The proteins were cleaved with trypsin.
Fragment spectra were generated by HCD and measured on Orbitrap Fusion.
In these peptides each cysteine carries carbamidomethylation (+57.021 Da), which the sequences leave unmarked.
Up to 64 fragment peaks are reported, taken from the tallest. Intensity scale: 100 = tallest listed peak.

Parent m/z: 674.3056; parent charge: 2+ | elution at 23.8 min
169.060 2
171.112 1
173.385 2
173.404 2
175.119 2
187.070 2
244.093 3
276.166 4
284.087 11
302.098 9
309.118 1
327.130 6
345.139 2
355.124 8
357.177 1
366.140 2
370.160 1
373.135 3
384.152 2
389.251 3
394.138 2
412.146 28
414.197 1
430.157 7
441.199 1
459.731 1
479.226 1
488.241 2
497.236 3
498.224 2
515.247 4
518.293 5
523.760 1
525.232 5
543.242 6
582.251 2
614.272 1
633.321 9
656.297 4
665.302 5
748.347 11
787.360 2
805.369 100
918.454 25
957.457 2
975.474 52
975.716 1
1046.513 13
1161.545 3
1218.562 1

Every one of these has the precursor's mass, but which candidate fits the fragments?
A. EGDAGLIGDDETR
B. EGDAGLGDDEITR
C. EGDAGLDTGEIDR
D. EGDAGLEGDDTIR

EGDAGLGDDEITR, choice B. Matching b and y ions: 16 for A, 20 for B, 15 for C and 16 for D.

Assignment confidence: 0.99
Explained peaks:
| m/z | ion |
|---|---|
| 169.060 | b2-H2O+ |
| 171.112 | internal GL |
| 175.119 | y1+ |
| 187.070 | b2+ |
| 244.093 | internal GDA |
| 276.166 | y2+ |
| 284.087 | b3-H2O+ |
| 302.098 | b3+ |
| 345.139 | a4+ |
| 355.124 | b4-H2O+ |
| 357.177 | internal DAGL |
| 373.135 | b4+ |
| 389.251 | y3+ |
| 412.146 | b5-H2O+ |
| 430.157 | b5+ |
| 459.731 | y8++ |
| 488.241 | y9++ |
| 515.247 | y10-NH3++ |
| 518.293 | y4+ |
| 523.760 | y10++ |
| 525.232 | b6-H2O+ |
| 543.242 | b6+ |
| 582.251 | b7-H2O+ |
| 633.321 | y5+ |
| 665.302 | p-H2O++ |
| 748.347 | y6+ |
| 787.360 | y7-H2O+ |
| 805.369 | y7+ |
| 918.454 | y8+ |
| 957.457 | y9-H2O+ |
| 975.474 | y9+ |
| 1046.513 | y10+ |
| 1161.545 | y11+ |
| 1218.562 | y12+ |